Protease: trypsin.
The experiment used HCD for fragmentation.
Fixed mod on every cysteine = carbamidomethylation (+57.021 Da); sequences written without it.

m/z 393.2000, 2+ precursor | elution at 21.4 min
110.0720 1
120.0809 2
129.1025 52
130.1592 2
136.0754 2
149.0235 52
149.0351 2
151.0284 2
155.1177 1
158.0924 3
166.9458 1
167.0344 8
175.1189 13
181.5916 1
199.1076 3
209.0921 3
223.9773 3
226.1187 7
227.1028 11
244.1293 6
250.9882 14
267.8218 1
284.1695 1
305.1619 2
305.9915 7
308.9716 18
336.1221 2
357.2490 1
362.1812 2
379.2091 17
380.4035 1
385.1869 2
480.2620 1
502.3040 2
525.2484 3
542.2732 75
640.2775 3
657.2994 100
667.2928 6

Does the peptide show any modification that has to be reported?
No, there is none to report.

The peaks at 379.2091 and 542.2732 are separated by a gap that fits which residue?
Difference 163.0641, in line with tyrosine (Y) (residue mass 163.0633).

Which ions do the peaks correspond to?
175.12 (y1+); 379.21 (y3+); 542.27 (y4+); 657.30 (y5+); 244.13 (b2+); 158.09 (y1-NH3+); 305.16 (y2-NH3+); 362.18 (y3-NH3+); 525.25 (y4-NH3+); 640.28 (y5-NH3+); 226.12 (b2-H2O+); 227.10 (b2-NH3+); 336.12 (int. DYG); 120.08 (imm. F); 136.08 (imm. Y)

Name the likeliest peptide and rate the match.
KDYGFR, 98%

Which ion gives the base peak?
m/z: 657.2994 | Ion: y5+ | Description: the last 5 residues (DYGFR), charge 1+

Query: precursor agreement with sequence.
Calculated m/z: 393.2007; error: -1.7 ppm.